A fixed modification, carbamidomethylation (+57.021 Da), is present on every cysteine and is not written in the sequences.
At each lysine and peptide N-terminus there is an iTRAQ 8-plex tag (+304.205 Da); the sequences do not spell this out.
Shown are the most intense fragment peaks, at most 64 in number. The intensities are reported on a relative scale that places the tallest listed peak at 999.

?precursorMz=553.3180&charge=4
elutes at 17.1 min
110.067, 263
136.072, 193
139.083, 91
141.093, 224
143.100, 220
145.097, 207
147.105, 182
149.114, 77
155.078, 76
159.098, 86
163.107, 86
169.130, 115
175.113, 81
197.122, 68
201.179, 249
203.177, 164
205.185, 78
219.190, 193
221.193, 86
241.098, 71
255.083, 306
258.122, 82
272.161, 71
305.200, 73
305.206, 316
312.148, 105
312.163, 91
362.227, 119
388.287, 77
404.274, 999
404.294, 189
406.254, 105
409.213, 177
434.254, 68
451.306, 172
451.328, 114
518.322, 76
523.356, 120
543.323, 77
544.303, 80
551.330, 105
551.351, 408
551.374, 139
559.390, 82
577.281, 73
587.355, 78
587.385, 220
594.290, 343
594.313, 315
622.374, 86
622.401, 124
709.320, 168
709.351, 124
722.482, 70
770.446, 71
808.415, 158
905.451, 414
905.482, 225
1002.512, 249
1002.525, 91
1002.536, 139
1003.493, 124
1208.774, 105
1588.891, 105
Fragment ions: y5 (594.290); y6 (709.320); y8 (905.451); y9 (1002.512); y12 (1588.891); b1 (404.274); b2 (551.351); b6 (1208.774); y5-NH3 (577.281); a2 (523.356); int(PPVD) (409.213); int(PGK) (587.385)
Suggested sequence: VFAPGKPPVDYQGAR
Estimated confidence: almost certain, 99%
Could also be: n/a
Calculated monoisotopic mass: 2209.2469 Da
Error: -1.8 ppm
Backbone bonds with an ion: 7 of 14

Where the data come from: Organism: Arachis hypogaea. Recorded for this sample: run type: fraction series; material: shell; extract: high-pH reversed-phase peptide fraction; itraq channels: mixed treatment conditions. Enzymatic digestion was performed using trypsin. MS used: TripleTOF 5600.